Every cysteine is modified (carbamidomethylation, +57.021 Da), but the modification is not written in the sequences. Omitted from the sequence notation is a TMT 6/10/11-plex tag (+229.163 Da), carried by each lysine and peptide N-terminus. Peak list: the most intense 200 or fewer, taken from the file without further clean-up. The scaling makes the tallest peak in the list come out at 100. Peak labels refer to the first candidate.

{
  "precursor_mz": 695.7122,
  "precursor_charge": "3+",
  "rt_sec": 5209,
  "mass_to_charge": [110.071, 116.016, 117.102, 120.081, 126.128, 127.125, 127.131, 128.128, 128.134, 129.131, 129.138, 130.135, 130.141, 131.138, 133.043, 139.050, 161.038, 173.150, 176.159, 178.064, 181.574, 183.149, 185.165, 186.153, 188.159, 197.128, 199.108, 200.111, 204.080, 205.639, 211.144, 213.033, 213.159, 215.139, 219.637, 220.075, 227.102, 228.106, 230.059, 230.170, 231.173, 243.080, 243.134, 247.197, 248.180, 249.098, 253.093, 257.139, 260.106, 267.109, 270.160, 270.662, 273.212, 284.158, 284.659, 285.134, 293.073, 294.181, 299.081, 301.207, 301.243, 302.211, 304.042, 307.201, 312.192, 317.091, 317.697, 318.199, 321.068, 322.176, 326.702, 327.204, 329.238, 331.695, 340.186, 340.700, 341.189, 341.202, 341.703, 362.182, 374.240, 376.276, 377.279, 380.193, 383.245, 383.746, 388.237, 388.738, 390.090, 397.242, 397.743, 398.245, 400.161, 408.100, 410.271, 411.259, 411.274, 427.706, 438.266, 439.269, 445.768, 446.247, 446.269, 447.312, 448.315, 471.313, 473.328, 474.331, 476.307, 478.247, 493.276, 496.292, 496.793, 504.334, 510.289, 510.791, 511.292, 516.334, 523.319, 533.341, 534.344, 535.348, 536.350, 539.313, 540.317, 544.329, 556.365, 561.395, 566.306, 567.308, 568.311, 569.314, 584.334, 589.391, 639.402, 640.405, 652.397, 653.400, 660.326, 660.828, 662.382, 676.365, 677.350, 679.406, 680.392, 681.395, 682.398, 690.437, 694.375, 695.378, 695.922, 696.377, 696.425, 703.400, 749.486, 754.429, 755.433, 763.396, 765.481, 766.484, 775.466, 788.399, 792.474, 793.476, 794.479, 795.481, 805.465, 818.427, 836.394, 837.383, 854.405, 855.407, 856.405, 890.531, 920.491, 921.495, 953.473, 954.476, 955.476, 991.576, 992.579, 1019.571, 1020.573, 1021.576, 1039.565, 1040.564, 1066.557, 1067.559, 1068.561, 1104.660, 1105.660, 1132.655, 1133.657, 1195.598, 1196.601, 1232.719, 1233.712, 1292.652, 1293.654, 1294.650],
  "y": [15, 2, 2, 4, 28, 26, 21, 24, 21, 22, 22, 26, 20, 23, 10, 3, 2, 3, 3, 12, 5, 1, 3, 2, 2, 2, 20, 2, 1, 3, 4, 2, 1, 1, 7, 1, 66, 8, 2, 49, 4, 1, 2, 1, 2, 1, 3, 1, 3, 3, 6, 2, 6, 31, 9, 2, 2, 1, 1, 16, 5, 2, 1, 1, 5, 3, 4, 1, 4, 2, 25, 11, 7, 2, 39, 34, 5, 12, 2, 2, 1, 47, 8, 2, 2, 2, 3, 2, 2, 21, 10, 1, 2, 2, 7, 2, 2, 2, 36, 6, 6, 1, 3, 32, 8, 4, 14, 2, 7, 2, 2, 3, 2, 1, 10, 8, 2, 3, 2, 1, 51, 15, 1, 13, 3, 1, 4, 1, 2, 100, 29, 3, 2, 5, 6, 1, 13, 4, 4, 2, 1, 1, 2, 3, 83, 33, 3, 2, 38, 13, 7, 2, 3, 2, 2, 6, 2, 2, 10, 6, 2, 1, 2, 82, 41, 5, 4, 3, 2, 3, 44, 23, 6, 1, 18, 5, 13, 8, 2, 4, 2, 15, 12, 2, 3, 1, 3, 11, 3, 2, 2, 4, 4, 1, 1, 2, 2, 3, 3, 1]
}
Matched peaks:
- 376.28: y1 +K
- 447.31: y2 +A
- 534.34: y3 +S
- 854.41: y5 +CC
- 427.71: y5++
- 953.47: y6 +V
- 1066.56: y7 +L
- 1195.60: y8 +E
- 1292.65: y9 +P
- 301.21: b1 +A
- 438.27: b2 +H
- 219.64: b2++
- 567.31: b3 +E
- 284.16: b3++
- 680.39: b4 +I
- 340.70: b4++
- 793.48: b5 +L
- 397.24: b5++
- 890.53: b6 +P
- 445.77: b6++
- 1019.57: b7 +E
- 510.29: b7++
- 1132.66: b8 +L
- 516.33: y3-H2O
- 676.37: y4-H2O
- 677.35: y4-NH3
- 836.39: y5-H2O
- 837.38: y5-NH3
- 662.38: b4-H2O
- 331.70: b4-H2O++
- 775.47: b5-H2O
- 388.24: b5-H2O++
- 273.21: a1
- 410.27: a2
- 539.31: a3
- 652.40: a4
- 765.48: a5
- 991.58: a7
- 1104.66: a8
- 183.15: LP-CO internal
- 185.17: LV-CO internal
- 199.11: PE-CO internal
- 211.14: LP internal
- 213.16: LV internal
- 215.14: EI-CO internal
- 227.10: PE internal
- 243.13: EI internal
- 249.10: HE-H2O internal
- 260.11: VC internal
- 267.11: HE internal
- 293.07: CC-CO internal
- 321.07: CC internal
- 322.18: LPE-H2O internal
- 340.19: LPE internal
- 362.18: HEI-H2O internal
- 380.19: HEI internal
- 390.09: CCS-H2O internal
- 408.10: CCS internal
- 493.28: HEIL internal
- 110.07: immonium H
- 133.04: immonium C(cam)
- 230.17: intact tag
- 126.13: reporter ion
- 127.13: reporter ion
- 127.13: reporter ion
- 128.13: reporter ion
- 128.13: reporter ion
- 129.13: reporter ion
- 129.14: reporter ion
- 130.14: reporter ion
- 130.14: reporter ion
- 131.14: reporter ion
- 200.11: PE-CO internal isotope
- 228.11: PE internal isotope
- 231.17: intact tag isotope
- 284.66: b3++ isotope
- 302.21: b1 isotope
- 341.19: LPE internal isotope
- 341.20: b4++ isotope
- 341.70: b4++ 2nd isotope
- 377.28: y1 isotope
- 388.74: b5-H2O++ isotope
- 397.74: b5++ isotope
- 398.25: b5++ 2nd isotope
- 411.27: a2 isotope
- 439.27: b2 isotope
- 446.27: b6++ isotope
- 448.32: y2 isotope
- 510.79: b7++ isotope
- 511.29: b7++ 2nd isotope
- 535.35: y3 isotope
- 536.35: y3 2nd isotope
- 540.32: a3 isotope
- 568.31: b3 isotope
- 569.31: b3 2nd isotope
- 653.40: a4 isotope
- 681.40: b4 isotope
- 682.40: b4 2nd isotope
- 766.48: a5 isotope
- 794.48: b5 isotope
- 795.48: b5 2nd isotope
- 855.41: y5 isotope
- 856.41: y5 2nd isotope
- 954.48: y6 isotope
- 955.48: y6 2nd isotope
- 992.58: a7 isotope
- 1020.57: b7 isotope
- 1021.58: b7 2nd isotope
- 1105.66: a8 isotope
- 1133.66: b8 isotope
- 1196.60: y8 isotope
- 1293.65: y9 isotope
- 1294.65: y9 2nd isotope
Best candidate: AHEILPELVCCSAK - firm
PTMs: only the fixed ones
Elemental formula: C85[13C]8H155N21[15N]2O26S2
Error: -0.8 ppm
Backbone bonds with an ion: 12 of 13

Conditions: Organism(s): Mus musculus. Sample details: strain: C57BL/6J background; material: hippocampus; time: postnatal day 20; extract: total proteome (phospho-enrichment flow-through), high-pH reversed-phase fraction; tmt mix: 5 control and 5 Ndr1/2 double knockout hippocampi; fraction: high-pH fraction 4. Enzyme used for proteolysis: trypsin. The instrument in this experiment was Orbitrap Eclipse; ions were fragmented by HCD.